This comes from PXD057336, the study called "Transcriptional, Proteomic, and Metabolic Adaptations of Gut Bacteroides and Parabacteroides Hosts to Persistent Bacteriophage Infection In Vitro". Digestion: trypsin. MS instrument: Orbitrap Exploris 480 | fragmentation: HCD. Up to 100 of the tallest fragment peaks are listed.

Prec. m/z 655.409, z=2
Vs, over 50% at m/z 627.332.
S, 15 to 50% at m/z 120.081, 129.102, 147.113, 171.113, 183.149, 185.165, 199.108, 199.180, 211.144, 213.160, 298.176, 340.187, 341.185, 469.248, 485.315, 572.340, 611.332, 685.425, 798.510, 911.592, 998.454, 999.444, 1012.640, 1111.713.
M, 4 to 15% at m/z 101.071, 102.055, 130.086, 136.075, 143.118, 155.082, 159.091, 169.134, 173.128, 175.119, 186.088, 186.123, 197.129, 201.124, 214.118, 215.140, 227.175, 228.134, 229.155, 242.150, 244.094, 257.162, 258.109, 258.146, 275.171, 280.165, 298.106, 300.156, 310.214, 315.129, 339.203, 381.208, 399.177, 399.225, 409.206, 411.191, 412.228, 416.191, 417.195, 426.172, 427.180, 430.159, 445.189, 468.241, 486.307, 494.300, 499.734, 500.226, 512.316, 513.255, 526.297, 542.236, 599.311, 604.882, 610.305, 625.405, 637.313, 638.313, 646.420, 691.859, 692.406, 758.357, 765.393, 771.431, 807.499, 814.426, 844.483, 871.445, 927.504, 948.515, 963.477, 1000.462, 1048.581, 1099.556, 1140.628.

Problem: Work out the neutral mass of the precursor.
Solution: A neutral mass of 1308.803 Da follows from (m/z − 1.00728) × 2.

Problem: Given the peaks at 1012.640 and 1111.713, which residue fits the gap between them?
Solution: Taking the difference yields 99.073, in agreement with valine (V), residue mass 99.068.

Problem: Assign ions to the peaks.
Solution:
m/z 147.113: y1
m/z 275.171: y2
m/z 572.340: y5
m/z 685.425: y6
m/z 798.510: y7
m/z 911.592: y8
m/z 1012.640: y9
m/z 1111.713: y10
m/z 604.882: y11(2+)
m/z 199.108: b2
m/z 298.176: b3
m/z 399.225: b4
m/z 129.102: y1-18
m/z 130.086: y1-17
m/z 257.162: y2-18
m/z 258.146: y2-17
m/z 280.165: b3-18
m/z 494.300: b5-18
m/z 807.499: b8-18
m/z 171.113: a2
m/z 339.203: int. PLQ
m/z 101.071: Q immonium

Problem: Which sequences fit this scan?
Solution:
* TPVTLILSPLQK, 0.99

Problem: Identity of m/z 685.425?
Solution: m/z 685.425: y6, the last 6 residues (LSPLQK), charge 1+.